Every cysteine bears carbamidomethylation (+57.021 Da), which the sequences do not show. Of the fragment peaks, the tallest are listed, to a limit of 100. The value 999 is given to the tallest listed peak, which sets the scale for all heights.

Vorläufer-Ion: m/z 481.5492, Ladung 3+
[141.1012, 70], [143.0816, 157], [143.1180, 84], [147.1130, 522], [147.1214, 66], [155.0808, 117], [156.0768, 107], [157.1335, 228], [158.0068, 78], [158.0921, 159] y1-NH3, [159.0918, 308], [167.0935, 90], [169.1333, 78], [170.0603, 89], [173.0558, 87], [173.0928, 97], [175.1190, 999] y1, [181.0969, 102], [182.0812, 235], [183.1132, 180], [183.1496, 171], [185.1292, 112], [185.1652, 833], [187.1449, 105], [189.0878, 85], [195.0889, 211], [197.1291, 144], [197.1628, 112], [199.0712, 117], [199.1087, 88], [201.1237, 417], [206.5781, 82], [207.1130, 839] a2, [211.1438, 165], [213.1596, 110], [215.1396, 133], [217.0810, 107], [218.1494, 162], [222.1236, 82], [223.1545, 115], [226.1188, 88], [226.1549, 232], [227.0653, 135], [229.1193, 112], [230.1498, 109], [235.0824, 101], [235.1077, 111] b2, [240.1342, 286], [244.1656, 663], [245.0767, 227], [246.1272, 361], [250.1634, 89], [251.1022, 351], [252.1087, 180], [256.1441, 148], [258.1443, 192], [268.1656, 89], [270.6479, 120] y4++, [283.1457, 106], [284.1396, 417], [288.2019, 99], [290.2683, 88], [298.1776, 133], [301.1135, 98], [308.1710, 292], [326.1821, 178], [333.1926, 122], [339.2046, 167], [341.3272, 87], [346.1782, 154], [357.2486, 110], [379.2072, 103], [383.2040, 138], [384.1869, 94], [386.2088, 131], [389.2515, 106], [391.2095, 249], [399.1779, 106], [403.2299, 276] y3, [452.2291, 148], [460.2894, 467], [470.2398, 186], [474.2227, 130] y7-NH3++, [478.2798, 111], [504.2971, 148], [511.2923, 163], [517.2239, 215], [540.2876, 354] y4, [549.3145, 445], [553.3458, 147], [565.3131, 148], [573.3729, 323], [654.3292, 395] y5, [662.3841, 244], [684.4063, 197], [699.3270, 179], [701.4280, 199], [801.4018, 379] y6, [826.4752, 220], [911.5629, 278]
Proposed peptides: {"AYEDYFNHLDR": "high, 99%"}
Theoretical neutral mass: 1441.6262 Da; Precursor error: -0.3 ppm; Intensity explained: 19%; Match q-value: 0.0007; From protein: Mannosyltransferase KTR4 (MMYC01_205123, A0A175W5Z3); Position in protein: 300-310; Neutral mass: 1441.626 Da; Residues whose order the peaks leave open: A1-Y2, E3-Y5, L9-D10

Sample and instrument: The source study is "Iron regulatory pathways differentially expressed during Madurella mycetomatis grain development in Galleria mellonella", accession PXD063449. The origin of the sample is Madurella mycetomatis. Sample details: strain: MM55; material: mycelia; treatment: iron limitation; time: 7 days; medium: iron-deplete yeast nitrogen base with glucose and glutamine, pH 6.5; extract: SDS lysate, FASP tryptic digest. Cleaved with trypsin. Setup: Q Exactive, HCD.